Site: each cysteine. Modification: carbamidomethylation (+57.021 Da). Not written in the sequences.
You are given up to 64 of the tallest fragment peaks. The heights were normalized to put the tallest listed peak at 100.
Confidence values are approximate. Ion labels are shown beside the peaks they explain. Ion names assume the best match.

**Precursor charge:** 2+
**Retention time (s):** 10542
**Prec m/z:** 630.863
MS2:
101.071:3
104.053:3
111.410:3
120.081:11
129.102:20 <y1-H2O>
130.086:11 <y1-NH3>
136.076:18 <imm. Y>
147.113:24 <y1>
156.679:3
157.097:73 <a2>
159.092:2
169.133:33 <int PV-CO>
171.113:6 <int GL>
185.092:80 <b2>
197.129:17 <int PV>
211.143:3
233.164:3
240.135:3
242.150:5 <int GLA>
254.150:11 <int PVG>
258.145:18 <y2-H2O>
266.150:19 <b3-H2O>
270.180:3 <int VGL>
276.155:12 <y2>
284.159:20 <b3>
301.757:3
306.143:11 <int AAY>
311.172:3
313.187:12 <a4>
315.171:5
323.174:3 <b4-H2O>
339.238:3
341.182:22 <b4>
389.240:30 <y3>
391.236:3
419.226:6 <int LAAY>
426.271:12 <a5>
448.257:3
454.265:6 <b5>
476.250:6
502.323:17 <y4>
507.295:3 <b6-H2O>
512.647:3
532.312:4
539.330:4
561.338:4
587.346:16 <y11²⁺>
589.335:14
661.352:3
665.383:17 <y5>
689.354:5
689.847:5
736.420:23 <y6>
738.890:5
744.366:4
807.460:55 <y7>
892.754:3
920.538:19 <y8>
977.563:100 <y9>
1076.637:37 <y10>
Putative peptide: SPVGLAAYILEK - near certain, 99%
Formula: C59H97N13O17 | Source protein: Epoxide hydrolase 1 (EPHX1, P07099) | Location: 317-328 | Species: Homo sapiens | Measured neutral mass: 1259.711 Da | Order taken from the database: none

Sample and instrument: The origin of the sample is Homo sapiens. Sample details: method: Q Exactive, LC-MS/MS. Frag. method: HCD.